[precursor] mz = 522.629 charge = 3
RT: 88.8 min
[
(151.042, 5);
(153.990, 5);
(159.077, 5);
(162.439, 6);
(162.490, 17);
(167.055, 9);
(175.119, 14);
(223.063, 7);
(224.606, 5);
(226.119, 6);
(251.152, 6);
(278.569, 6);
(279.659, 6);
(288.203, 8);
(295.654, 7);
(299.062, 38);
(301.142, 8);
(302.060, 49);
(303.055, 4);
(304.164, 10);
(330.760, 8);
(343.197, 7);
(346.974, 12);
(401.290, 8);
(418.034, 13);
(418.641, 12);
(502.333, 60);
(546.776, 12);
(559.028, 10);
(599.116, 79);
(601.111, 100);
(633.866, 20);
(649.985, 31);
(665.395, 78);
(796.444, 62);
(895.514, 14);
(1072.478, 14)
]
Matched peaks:
a2	159.077
y1	175.119
y2	288.203
internal DKV	343.197
y3	401.290
y4	502.333
y10(2+)	633.866
y5	665.395
y6	796.444
y7	895.514
Plausible peptides:
1. ADLKDKVMYTLLR - almost certain
Chemical formula: C70H120N18O20S
Calculated monoisotopic mass: 1564.8647 Da
Matched intensity: 36%
Bond coverage: 8 of 12
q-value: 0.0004
Measured neutral mass: 1564.865 Da
Order not shown by the fragments: A1-L3, K4-K6

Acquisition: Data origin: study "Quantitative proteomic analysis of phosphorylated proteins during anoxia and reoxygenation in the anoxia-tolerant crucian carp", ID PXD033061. The sample analysed here came from Carassius carassius. Sample conditions: material: brain; extract: phosphopeptides (TiO2 enrichment). Peptides were generated by digestion with trypsin. Spectrometer: Q Exactive.